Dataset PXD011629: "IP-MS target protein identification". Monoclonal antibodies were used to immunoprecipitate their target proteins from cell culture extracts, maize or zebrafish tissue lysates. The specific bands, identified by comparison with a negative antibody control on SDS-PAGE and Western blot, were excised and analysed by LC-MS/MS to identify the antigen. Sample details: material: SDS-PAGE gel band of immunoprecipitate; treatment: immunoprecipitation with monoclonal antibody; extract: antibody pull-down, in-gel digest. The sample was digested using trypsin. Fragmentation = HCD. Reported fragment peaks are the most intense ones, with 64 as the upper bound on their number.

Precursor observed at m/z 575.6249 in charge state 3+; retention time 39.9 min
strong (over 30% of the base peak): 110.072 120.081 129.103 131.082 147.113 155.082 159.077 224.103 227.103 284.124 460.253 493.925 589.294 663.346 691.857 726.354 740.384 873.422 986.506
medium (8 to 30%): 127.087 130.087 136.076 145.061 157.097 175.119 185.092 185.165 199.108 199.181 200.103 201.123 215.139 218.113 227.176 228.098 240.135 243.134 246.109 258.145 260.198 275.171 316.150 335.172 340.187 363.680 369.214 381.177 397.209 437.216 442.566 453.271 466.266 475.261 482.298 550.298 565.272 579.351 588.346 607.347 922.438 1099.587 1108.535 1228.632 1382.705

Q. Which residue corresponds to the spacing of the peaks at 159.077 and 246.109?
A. Taking the difference yields 87.032, in agreement with serine (S), residue mass 87.032.

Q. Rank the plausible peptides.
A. TGSPGPELLFHEGQQK 99%

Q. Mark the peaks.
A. b2 159.077; y7 873.422; y6 726.354; y11^2 663.346; y1-18 129.103; y12^2 691.857; y5 589.294; y13^3 493.925; y8 986.506; y13^2 740.384; y4 460.253; y1 147.113; int. PG 155.082; a2 131.082; int. PE 227.103; Imm-H 110.072; Imm-F 120.081; int. GPE 284.124; int. PGPE 381.177; int. PEL 340.187; b3 246.109; y1-17 130.087; y9 1099.587; int. PG-28 127.087; int. LL-28 199.181; y6^2 363.680; y2-17 258.145; int. PGPELL 607.347; int. SP-28 157.097; y9^2 550.298; int. GPEL 397.209; y7^2 437.216; int. PE-28 199.108; y10 1228.632; int. SP 185.092; int. PELL 453.271; int. GS 145.061; a3 218.113; y2 275.171; y12 1382.705; int. EL-28 215.139; int. LL 227.176; b3-18 228.098; int. EL 243.134